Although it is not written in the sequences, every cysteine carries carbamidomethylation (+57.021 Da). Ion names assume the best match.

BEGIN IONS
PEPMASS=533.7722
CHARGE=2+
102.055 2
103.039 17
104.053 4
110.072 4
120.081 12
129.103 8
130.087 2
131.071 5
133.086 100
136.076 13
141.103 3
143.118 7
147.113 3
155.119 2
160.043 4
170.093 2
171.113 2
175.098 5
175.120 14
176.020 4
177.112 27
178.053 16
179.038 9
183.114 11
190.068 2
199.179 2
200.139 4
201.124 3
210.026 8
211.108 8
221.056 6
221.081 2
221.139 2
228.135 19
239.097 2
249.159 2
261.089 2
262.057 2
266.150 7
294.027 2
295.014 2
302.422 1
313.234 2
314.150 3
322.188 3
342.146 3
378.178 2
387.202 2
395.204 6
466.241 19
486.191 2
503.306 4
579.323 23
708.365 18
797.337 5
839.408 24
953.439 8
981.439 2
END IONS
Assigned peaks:
102.055: immonium E
104.053: immonium M
136.076: immonium Y
175.120: y1
200.139: a2
211.108: b2-NH3
228.135: b2
342.146: b3-NH3
378.178: y3-NH3
395.204: y3
466.241: y4
579.323: y5
708.365: y6
839.408: y7
953.439: y8
Assignment: LNMELAGYR (confidence 0.99)
Modifications: none; Elemental formula: C46H75N13O14S; Monoisotopic mass: 1065.5277 Da; Error: +2.0 ppm; Matched intensity: 35%; Measured neutral mass: 1065.530 Da; Stretches of unproven order: G7-Y8

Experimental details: Digestion was done with trypsin. These spectra were measured on Orbitrap Fusion. Where isotope peaks gave a fragment's charge, it was converted to its singly charged m/z.